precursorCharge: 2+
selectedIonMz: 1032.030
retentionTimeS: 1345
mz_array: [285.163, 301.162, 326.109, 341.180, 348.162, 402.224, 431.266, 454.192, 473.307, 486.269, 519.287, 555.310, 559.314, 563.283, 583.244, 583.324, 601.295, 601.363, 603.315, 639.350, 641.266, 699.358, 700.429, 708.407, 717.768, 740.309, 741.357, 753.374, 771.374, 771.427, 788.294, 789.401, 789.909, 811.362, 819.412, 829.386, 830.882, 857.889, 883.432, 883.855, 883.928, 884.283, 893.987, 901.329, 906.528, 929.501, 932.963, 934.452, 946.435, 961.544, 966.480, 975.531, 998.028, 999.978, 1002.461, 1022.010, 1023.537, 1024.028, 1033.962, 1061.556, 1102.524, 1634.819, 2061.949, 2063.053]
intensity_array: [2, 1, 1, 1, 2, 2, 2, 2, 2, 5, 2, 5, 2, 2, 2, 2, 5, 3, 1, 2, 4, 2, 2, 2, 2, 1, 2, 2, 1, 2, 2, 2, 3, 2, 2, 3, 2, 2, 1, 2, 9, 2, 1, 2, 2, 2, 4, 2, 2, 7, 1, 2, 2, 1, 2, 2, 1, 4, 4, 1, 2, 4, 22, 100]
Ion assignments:
| m/z | ion |
|---|---|
| 473.307 | y4 |
| 601.363 | y5 |
| 700.429 | y6 |
| 961.544 | y9 |
| 789.401 | y16 2+ |
| 1634.819 | y17 |
| 883.432 | y18 2+ |
| 932.963 | y19 2+ |
| 486.269 | b5 |
| 829.386 | b9 |
| 1102.524 | b12 |
| 811.362 | b9-H2O |
| 1023.537 | prec-NH3 2+ |
| 2063.053 | prec |
| 789.909 | y16 2+ isotope |
Putative peptide: VVVMGNGGDSSVGGFVQNLVK
Conf.: highly likely, 90%
Chemical formula: C89H147N25O29S; Calculated monoisotopic mass: 2062.0517 Da; Share of listed intensity explained: 53%; Bonds covered: 9 of 20; Organism: Akkermansia muciniphila; Observed mass: 2062.045 Da

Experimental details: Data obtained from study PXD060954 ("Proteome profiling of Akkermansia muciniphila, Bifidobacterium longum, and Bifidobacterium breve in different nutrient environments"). Species sampled: Akkermansia muciniphila ATCC BAA-835. Cell pellets lysed in 8 M urea, reduced, FASP alkylation and trypsin digestion, C18 ZipTip desalting; nanoElute C18 (25 cm Aurora) separation on a timsTOF Pro in positive DDA-PASEF mode; spectral counting (NSAF) quantification. The sample: strain: ATCC BAA-835; treatment: monoculture; medium: BHI base medium; material: cell pellet; time: 24 h. For digestion, trypsin was used. The mass spectrometer was timsTOF Pro.